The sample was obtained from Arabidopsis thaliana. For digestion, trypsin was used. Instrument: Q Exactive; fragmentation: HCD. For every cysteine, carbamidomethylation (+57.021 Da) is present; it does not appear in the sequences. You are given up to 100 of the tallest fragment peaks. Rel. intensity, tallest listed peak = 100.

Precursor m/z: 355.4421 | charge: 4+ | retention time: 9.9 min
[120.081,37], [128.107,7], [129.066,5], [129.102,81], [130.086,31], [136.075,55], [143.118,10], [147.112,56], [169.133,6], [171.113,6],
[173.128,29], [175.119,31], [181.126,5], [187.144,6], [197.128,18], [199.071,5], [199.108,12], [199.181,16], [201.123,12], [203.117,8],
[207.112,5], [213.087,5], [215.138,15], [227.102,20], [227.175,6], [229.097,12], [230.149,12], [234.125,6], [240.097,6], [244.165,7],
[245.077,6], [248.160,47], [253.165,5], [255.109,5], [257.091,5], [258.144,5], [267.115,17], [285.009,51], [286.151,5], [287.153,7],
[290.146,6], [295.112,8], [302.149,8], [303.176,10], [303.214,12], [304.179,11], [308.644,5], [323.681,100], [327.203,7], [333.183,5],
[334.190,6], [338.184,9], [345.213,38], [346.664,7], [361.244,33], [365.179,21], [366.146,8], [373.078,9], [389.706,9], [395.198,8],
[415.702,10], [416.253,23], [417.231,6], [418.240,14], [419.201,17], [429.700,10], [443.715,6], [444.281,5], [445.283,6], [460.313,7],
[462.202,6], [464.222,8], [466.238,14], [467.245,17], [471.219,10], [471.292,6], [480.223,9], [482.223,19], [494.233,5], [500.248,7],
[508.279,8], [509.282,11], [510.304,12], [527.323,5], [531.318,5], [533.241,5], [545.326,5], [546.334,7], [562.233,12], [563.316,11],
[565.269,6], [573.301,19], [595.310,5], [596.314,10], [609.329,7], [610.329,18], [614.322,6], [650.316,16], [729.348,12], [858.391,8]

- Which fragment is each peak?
  y1 = 147.112, y2 = 248.160, y3 = 361.244, y3++ = 181.126, y4 = 460.313, b5 = 614.322, b6 = 729.348, b6++ = 365.179, b7 = 858.391, b7++ = 429.700, b8++ = 480.223, y1-H2O = 129.102, y1-NH3 = 130.086, y2-H2O = 230.149, b5-H2O = 596.314, b8-H2O++ = 471.219

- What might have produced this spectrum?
  KREEADETVITK (prob. 99%)

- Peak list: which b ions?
  b5, b6, b7 and b8.